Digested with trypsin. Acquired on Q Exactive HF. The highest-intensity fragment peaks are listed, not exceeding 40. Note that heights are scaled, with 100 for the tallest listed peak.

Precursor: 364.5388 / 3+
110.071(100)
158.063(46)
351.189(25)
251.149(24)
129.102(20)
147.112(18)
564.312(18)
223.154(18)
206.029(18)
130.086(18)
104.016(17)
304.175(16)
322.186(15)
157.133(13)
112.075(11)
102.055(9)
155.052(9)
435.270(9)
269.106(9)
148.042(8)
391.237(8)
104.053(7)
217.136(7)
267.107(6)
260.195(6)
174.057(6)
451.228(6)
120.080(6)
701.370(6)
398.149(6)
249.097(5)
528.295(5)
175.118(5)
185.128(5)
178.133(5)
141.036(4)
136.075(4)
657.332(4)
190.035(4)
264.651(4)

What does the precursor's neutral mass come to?
Result 1090.595 Da; calc: (m/z − 1.00728) × 3.

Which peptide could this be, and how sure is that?
HLAIEHMLK 0.99

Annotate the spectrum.
Imm-E (102.06); Imm-M (104.05); Imm-H (110.07); y1-H2O (129.10); y1-NH3 (130.09); y1 (147.11); internal LA-CO (157.13); internal LA (185.13); a2 (223.15); internal EH-H2O (249.10); b2 (251.15); y2 (260.20); y4²⁺ (264.65); internal EH (267.11); internal HM (269.11); b3-H2O (304.18); b3 (322.19); b6²⁺ (351.19); y3 (391.24); internal EHM (398.15); b4 (435.27); internal AIEH (451.23); y4 (528.30); b5 (564.31); y5 (657.33); b6 (701.37)

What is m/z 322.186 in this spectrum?
The identity of the m/z 322.186 peak is b3: the first 3 residues (HLA), charge 1+.